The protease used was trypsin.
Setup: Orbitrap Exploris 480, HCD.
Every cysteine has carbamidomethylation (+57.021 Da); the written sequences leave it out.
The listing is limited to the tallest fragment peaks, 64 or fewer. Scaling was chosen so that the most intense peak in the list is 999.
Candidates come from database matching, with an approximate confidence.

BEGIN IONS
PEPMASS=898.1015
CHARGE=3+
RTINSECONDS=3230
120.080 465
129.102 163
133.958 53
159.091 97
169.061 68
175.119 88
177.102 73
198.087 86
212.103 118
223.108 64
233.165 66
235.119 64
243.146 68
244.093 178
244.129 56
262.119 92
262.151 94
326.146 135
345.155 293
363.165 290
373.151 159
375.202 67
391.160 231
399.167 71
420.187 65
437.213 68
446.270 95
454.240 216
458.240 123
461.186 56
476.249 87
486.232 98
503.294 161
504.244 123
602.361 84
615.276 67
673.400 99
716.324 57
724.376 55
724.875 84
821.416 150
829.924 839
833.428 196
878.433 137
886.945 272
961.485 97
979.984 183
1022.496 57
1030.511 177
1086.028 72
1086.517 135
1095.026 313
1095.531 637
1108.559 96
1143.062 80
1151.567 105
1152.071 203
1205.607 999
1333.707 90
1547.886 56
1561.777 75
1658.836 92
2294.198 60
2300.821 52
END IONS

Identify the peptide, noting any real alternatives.
#1 EGGFIETWNPNNKPFQCAGVALSR: 98%

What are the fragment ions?
120.08 imm F
159.09 imm W
169.06 b2-H2O
175.12 y1
212.10 int NP
243.15 int NK
244.09 b3
262.12 int GGF
262.15 y2
326.15 int NPN
363.17 a4
373.15 b4-H2O
375.20 int GGFI
391.16 b4
446.27 y4
454.24 int PNNK
476.25 a5
486.23 b5-H2O
504.24 b5
602.36 y6
615.28 b6-H2O
673.40 y7
716.32 b7-H2O
724.38 y13++
724.88 y13++ M+1
821.42 y15-NH3++
829.92 y15++
833.43 y8
878.43 y16-NH3++
886.95 y16++
961.49 y9
979.98 y17++
1030.51 y18++
1086.03 y19-H2O++
1086.52 y19-NH3++
1095.03 y19++
1095.53 y19++ M+1
1108.56 y10
1143.06 y20-NH3++
1151.57 y20++
1152.07 y20++ M+1
1205.61 y11
1333.71 y12
1561.78 y14
1658.84 y15

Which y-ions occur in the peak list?
y1, y2, y4, y6, y7, y8, y9, y10, y11, y12, y13, y14, y15, y16, y17, y18, y19 and y20.

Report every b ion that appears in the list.
b3, b4 and b5.